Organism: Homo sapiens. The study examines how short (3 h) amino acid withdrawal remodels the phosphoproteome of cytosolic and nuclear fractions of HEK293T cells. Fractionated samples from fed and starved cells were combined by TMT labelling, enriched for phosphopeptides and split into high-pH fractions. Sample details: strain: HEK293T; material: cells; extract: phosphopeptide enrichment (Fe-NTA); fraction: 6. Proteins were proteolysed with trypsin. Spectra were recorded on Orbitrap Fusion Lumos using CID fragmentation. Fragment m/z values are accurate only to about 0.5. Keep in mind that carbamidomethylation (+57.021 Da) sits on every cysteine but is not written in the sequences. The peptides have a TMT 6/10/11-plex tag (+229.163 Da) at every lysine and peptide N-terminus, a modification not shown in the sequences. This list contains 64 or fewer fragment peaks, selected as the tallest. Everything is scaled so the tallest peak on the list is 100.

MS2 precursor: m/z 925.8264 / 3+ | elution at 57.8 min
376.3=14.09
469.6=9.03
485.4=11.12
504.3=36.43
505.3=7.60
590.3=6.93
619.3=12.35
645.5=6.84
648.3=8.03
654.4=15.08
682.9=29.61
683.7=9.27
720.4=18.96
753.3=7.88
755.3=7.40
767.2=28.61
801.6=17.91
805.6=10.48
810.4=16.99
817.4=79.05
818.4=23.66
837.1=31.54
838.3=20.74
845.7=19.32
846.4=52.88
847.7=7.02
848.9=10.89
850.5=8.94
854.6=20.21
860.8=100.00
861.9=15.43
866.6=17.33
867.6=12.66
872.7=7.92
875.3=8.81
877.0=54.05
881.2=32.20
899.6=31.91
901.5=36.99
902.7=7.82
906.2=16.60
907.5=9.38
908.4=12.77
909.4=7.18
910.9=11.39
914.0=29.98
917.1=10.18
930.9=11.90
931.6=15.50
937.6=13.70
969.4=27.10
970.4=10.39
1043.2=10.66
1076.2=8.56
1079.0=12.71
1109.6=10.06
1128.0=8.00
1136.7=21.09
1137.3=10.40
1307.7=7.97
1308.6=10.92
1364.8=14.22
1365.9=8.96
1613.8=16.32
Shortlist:
1) IRPLEVPTTAGPAS(ph)ASTPTDGAK, low
2) IRPLEVPTTAGPASAST(ph)PTDGAK, low
3) IRPLEVPTTAGPASAS(ph)TPTDGAK, very low
Interpreted peaks for the leading candidate: [(376.3, "y1 +K"), (504.3, "y3 +GA"), (619.3, "y4 +D"), (720.4, "y5 +T"), (817.4, "y6 +P"), (969.4, "y18^2"), (937.6, "b6"), (469.6, "b6^2"), (1307.7, "b10"), (654.4, "b10^2"), (1364.8, "b11 +G"), (682.9, "b11^2"), (767.2, "b13^2 +PA"), (850.5, "b14^2 +S(ph)"), (1079.0, "b19^2"), (1136.7, "b20^2 +D"), (901.5, "y7-NH3"), (801.6, "b14-H3PO4^2"), (837.1, "b15-H3PO4^2"), (877.0, "b15-H2O^2"), (930.9, "b17-H3PO4^2"), (810.4, "a5"), (505.3, "y3 13C"), (818.4, "y6 13C"), (1365.9, "b11 13C")]